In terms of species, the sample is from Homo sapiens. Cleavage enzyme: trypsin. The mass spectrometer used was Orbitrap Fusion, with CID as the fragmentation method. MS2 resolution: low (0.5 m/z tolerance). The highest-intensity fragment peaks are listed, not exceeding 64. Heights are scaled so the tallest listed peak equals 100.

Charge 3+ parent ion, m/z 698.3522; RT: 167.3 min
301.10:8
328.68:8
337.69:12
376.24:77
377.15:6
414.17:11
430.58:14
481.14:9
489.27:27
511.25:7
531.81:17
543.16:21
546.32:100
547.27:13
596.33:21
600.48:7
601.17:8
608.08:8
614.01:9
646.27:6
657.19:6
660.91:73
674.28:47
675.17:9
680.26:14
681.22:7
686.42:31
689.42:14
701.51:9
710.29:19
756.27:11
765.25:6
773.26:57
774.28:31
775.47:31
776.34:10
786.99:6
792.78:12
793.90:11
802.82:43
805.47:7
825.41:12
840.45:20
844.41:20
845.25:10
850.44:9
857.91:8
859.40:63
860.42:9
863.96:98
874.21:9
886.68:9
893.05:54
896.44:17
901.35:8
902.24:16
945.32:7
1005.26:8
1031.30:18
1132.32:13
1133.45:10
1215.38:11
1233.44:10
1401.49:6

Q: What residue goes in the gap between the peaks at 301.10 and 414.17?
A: The step is 113.07; leucine or isoleucine (L/I) has residue mass 113.08 and matches it.

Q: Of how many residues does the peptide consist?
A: Length: 16 residues.

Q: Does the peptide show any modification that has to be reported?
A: Yes. Mods: a TMT 6/10/11-plex tag on K16.

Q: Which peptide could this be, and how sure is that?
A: NDALEMVEETTWQGLK[TMT6plex] [confident, 99%]

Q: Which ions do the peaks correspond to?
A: 546.32 y3 | 376.24 y1 | 660.91 y9++ | 859.40 b15++ | 773.26 b7 | 674.28 y4 or b6 | 802.82 b14++ | 489.27 y2 | 596.33 y8++ | 543.16 b5 | 840.45 y12++ | 710.29 y10++ or b12++ | 1031.30 b9 | 531.81 y7++ | 902.24 b8 | 547.27 y3 M+1 | 1132.32 b10 | 337.69 y4++ or b6++ | 756.27 b7-NH3 | 414.17 b4 | 1133.45 b10 M+1 | 1233.44 b11 | 860.42 y5 | 701.51 y10-H2O++ or b12-H2O++ | 850.44 b15-H2O++ | 481.14 y6++ | 301.10 b3 | 765.25 b13-H2O++ | 1401.49 b12-H2O | 657.19 b6-NH3 | 646.27 a6 | 377.15 y1 M+1

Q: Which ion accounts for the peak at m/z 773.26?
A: The peak at m/z 773.26 belongs to b7, i.e. the first 7 residues (NDALEMV), charge 1+.